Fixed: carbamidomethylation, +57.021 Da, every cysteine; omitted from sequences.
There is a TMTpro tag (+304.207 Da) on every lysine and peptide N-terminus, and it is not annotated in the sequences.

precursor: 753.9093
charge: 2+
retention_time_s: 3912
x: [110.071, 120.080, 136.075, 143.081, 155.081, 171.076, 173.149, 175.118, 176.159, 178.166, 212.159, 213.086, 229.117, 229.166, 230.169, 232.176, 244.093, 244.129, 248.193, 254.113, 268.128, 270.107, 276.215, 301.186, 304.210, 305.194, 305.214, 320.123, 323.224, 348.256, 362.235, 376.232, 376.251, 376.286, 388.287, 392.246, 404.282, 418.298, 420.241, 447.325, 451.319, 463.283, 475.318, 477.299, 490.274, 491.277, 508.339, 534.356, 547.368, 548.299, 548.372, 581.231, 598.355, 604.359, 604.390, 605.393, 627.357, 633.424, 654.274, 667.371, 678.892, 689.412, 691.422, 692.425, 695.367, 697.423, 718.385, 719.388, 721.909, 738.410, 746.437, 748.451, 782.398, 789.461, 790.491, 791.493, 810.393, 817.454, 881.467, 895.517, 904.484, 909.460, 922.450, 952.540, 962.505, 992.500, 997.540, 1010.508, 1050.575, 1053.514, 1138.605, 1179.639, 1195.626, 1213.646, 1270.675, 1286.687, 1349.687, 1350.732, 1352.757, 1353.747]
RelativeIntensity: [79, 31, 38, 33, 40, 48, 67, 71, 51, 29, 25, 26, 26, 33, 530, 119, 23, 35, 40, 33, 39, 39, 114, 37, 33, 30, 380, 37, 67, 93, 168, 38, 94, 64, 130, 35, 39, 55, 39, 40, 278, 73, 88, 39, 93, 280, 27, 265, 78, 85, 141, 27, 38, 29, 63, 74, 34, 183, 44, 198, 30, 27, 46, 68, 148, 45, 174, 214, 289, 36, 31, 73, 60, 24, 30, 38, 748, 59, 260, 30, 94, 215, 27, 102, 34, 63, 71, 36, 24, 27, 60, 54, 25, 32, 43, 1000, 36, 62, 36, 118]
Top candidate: GEGFDVM(ox)K
P(correct): 0.99
PTMs: oxidation on M7
Chemical formula: C54[13C]14H109N11[15N]4O20S
Calculated mass: 1505.8045 Da
Share of listed intensity explained: 42%
Bonds covered: 7 of 7
Annotated peaks:
m/z 120.080: imm F
m/z 305.214: cleaved tag
m/z 320.123: int(GFD)
m/z 362.235: b1
m/z 451.319: y1
m/z 463.283: a2
m/z 491.277: b2
m/z 534.356: y2-CH4SO
m/z 548.299: b3
m/z 598.355: y2
m/z 633.424: y3-CH4SO
m/z 667.371: a4
m/z 695.367: b4
m/z 697.423: y3
m/z 721.909: parent-CH4SO++
m/z 748.451: y4-CH4SO
m/z 782.398: a5
m/z 810.393: b5
m/z 881.467: a6
m/z 895.517: y5-CH4SO
m/z 909.460: b6
m/z 952.540: y6-CH4SO
m/z 992.500: b7-CH4SO

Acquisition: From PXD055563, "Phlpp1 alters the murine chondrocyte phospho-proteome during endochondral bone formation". The sample was sourced from Mus musculus. Experimental condition: material: chondrocytes; extract: total protein (unenriched); fraction: 12. The digest was prepared with trypsin. The mass spectrometer was Orbitrap Fusion Lumos.